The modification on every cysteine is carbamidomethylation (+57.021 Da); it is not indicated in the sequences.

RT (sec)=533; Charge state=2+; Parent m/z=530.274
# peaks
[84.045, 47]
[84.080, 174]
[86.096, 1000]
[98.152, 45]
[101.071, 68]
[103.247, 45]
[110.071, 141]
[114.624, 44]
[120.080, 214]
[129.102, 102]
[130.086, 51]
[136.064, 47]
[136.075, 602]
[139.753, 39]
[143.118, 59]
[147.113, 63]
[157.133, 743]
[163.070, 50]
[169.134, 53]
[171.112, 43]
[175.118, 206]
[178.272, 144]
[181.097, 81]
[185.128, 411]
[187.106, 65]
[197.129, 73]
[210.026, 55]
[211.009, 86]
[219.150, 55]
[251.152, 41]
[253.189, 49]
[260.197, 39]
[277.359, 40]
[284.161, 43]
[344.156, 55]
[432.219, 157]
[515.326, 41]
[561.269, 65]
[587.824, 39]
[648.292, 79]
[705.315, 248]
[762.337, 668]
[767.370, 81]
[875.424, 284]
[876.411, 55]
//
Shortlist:
1. ALLGGSEAGER (0.99)
Calculated mass: 1058.5356 Da
Explained intensity: 59%
Backbone bonds with an ion: 6 of 10
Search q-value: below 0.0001
Source protein: Neurosecretory protein VGF (VGF, O15240)
Position in protein: 285-295
Species: Homo sapiens
Precursor neutral mass: 1058.533 Da
Cleavage: one end was not made by the enzyme
Peak labels: 84.05: E-H2O immonium | 86.10: L/I immonium | 143.12: int(LG-CO) | 157.13: a2 | 171.11: int(LG) | 175.12: y1 | 185.13: b2 | 344.16: y3-NH3 | 432.22: y4 | 648.29: y6 | 705.32: y7 | 762.34: y8 | 875.42: y9

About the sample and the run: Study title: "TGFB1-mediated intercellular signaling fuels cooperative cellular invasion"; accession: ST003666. The sample comes from Homo sapiens. Cleavage enzyme: trypsin. MS2 spectra: HCD, acquired on Thermo Orbitrap Fusion Lumos Tribrid.